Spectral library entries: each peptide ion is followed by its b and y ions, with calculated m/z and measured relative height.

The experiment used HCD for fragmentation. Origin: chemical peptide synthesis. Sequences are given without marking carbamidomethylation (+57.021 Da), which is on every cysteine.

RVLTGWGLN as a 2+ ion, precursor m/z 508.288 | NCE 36
133.061 839 y1
246.145 70 y2
256.177 20 b2
303.166 20 y3
369.261 50 b3
385.719 20 b7^2+
470.309 50 b4
527.330 160 b5
713.409 120 b6
770.431 999 b7
883.515 190 b8

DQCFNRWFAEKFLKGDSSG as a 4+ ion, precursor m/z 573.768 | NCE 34
163.071 709 y2
244.093 959 b2
250.103 90 y3
404.123 170 b3
405.703 40 y8^2+
411.172 40 b6^2+
422.152 50 y5
469.751 240 y9^2+
534.272 60 y10^2+
543.279 40 y14^3+
550.247 400 y6
569.791 170 y11^2+
581.293 220 y15^3+
624.307 80 b14^3+
630.316 480 y16^3+
643.325 190 y12^2+
663.331 410 y7
683.660 999 y17^3+
736.364 110 y13^2+
810.399 460 y8
814.415 80 y14^2+
871.436 60 y15^2+
938.494 120 y9
944.971 50 y16^2+
1067.537 40 y10
1138.574 70 y11

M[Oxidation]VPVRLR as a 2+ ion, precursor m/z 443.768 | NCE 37
175.119 210 y1
247.111 30 b2
288.203 40 y2
320.716 999 y5^2+
370.250 130 y6^2+
543.373 30 y4
599.333 20 b5
640.425 589 y5

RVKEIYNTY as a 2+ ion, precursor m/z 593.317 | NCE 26
182.081 263 y1
256.177 70 b2
283.129 946 y2
384.272 123 b3
395.235 105 b6^2+
397.172 210 y3
452.256 333 b7^2+
502.780 999 b8^2+
513.314 245 b4
560.235 123 y4
626.398 648 b5
673.319 35 y5
789.462 946 b6
903.505 981 b7
1004.552 140 b8

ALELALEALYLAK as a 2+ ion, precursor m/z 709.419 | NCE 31
147.113 80 y1
185.128 939 b2
218.150 170 y2
314.171 999 b3
331.234 190 y3
427.255 300 b4
460.776 20 y8^2+
494.297 340 y4
498.292 350 b5
607.381 140 y5
611.376 100 b6
678.419 330 y6
740.419 50 b7
807.461 549 y7
811.456 60 b8
920.545 659 y8
924.540 20 b9
991.582 669 y9
1087.603 10 b10
1104.666 320 y10
1233.709 210 y11

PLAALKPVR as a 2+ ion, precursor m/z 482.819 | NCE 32
175.119 100 y1
211.144 360 b2
282.181 240 b3
306.713 30 y5^2+
342.232 80 y6^2+
353.218 180 b4
371.240 240 y3
377.750 410 y7^2+
434.292 250 y8^2+
466.302 50 b5
499.335 250 y4
612.419 270 y5
683.456 370 y6
754.493 999 y7
867.577 260 y8

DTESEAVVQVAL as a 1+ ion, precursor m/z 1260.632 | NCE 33
132.102 10 y1
203.139 30 y2
217.082 170 b2
302.207 30 y3
346.124 180 b3
430.266 30 y4
433.157 120 b4
562.199 200 b5
633.236 999 b6
732.305 649 b7
831.373 180 b8
959.432 70 b9
1058.500 50 b10

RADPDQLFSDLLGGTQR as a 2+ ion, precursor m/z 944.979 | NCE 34
175.119 80 y1
228.146 30 b2
303.178 10 y2
343.172 999 b3
518.268 30 y5
555.252 240 b5
631.352 20 y6
683.311 20 b6
744.436 260 y7
796.395 20 b7
859.463 10 y8
943.463 20 b8
1093.564 30 y10
1145.522 130 b10
1206.648 20 y11
1258.606 20 b11
1334.706 130 y12
1371.690 20 b12
1485.733 10 b14
1546.786 350 y14
1732.850 10 y16

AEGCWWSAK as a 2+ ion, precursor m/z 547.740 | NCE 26
147.113 50 y1
201.087 390 b2
218.150 50 y2
258.108 40 b3
305.182 160 y3
418.139 30 b4
419.189 30 y6^2+
447.700 40 y7^2+
491.261 150 y4
512.221 40 y8^2+
677.341 210 y5
790.298 10 b6
837.371 80 y6
894.393 999 y7
1023.435 40 y8

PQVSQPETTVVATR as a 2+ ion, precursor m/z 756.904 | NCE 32
175.119 20 y1
226.119 609 b2
276.167 10 y2
325.187 260 b3
347.204 40 y3
412.219 80 b4
446.272 30 y4
487.269 10 y9^2+
540.278 100 b5
545.341 10 y5
646.388 20 y6
747.436 50 y7
876.479 40 y8
973.531 999 y9
1101.590 130 y10
1188.622 410 y11
1287.690 270 y12
1415.749 10 y13